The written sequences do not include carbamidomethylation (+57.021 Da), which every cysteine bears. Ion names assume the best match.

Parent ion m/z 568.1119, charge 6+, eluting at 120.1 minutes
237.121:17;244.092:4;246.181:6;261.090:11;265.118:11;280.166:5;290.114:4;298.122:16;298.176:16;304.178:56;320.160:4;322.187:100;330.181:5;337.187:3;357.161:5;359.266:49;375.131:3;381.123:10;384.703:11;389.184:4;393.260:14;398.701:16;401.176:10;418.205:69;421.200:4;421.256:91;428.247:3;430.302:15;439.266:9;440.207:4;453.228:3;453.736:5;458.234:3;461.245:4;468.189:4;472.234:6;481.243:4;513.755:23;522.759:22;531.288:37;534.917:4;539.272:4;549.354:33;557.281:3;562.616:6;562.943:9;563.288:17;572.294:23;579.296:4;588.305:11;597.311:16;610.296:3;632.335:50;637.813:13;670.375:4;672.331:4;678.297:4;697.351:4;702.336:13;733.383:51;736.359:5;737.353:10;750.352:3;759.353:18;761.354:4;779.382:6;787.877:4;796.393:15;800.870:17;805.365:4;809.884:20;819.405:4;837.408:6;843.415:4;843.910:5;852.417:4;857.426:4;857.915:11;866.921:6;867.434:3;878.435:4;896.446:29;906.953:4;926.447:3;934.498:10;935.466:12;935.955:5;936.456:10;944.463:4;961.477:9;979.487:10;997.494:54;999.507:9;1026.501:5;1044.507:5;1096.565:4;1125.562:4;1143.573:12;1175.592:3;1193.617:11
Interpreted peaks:
  418.205 y3
  531.288 y4
  632.335 y5
  733.383 y6
  896.446 y7
  997.494 y8
  1096.565 y9
  1193.617 y10
  597.311 y10^2
  610.296 b5
  796.393 b7
  398.701 b7^2
  472.234 b8^2
  1044.507 b9
  522.759 b9^2
  1143.573 b10
  572.294 b10^2
  637.813 b11^2
  702.336 b12^2
  759.353 b13^2
  809.884 b14^2
  944.463 b17^2
  401.176 y3-NH3
  878.435 y7-H2O
  979.487 y8-H2O
  1175.592 y10-H2O
  588.305 y10-H2O^2
  926.447 b8-NH3
  1026.501 b9-H2O
  513.755 b9-H2O^2
  1125.562 b10-H2O
  563.288 b10-H2O^2
  750.352 b13-H2O^2
  800.870 b14-H2O^2
  857.426 b15-H2O^2
  857.915 b15-NH3^2
  906.953 b16-H2O^2
  935.466 b17-H2O^2
  935.955 b17-NH3^2
  237.121 internal TY-CO
  244.092 internal EN
  261.090 internal ME
  265.118 internal TY
  280.166 internal PVT-H2O
  298.176 internal PVT
  320.160 internal VGY
  357.161 internal CPV
  375.131 internal MEN
  381.123 internal GYC
  428.247 internal NTLV
  936.456 b17-NH3^2+i
Matches: {"TKHENSVFTVMENTLVGYCPVTYTTLNER": 0.99}
Mods: only the fixed ones | Elemental formula: C148H231N39O49S2 | Calculated monoisotopic mass: 3402.6224 Da | Intensity explained: 56% | Cleavages seen: 18 of 28 | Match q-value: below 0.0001 | Order not fixed by the main ion series: T1-N5, S6-V7, L15-G17, Y18-C19, N27-R29

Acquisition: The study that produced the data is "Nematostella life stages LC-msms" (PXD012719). Sample organism: Nematostella vectensis. Cleavage enzyme: trypsin. The instrument in this experiment was Q Exactive; ions were fragmented by HCD.